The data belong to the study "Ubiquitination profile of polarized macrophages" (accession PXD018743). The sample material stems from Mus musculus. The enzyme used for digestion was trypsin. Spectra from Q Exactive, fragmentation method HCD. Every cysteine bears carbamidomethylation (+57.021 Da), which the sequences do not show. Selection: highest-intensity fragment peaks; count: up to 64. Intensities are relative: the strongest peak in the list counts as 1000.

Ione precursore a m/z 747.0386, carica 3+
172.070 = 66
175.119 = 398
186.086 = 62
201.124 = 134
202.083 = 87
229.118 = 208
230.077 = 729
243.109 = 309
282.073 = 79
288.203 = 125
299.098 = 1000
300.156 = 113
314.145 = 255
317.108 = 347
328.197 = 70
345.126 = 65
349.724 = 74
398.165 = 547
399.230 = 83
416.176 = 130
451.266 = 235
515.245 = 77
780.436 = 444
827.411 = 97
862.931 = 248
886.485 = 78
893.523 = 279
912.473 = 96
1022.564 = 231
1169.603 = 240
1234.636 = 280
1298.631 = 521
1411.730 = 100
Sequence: NDSVVAGGGAIEM[+15.9949]ELSK[+114.0429]YLR [secure, 99%]
Molecular formula: C94H155N27O34S
Calculated mass: 2238.0950 Da
Source protein: T-complex protein 1 subunit eta (Cct7, P80313)
Residues: 402-421
Measured neutral mass: 2238.094 Da
Order not fixed by the main ion series: N1-D2, G7-A10, S16-K17
Labelled peaks: 172.070 -> int(GGG), 175.119 -> y1, 186.086 -> int(AGG), 201.124 -> int(LS), 202.083 -> a2, 230.077 -> b2, 243.109 -> int(AGGG), 288.203 -> y2, 299.098 -> b3-H2O, 317.108 -> b3, 398.165 -> b4-H2O, 416.176 -> b4, 451.266 -> y3, 515.245 -> b5, 780.436 -> y5, 827.411 -> y14²⁺, 862.931 -> y15²⁺, 893.523 -> y6, 912.473 -> y16²⁺, 1022.564 -> y7, 1169.603 -> y8, 1234.636 -> y9-CH4SO, 1298.631 -> y9, 1411.730 -> y10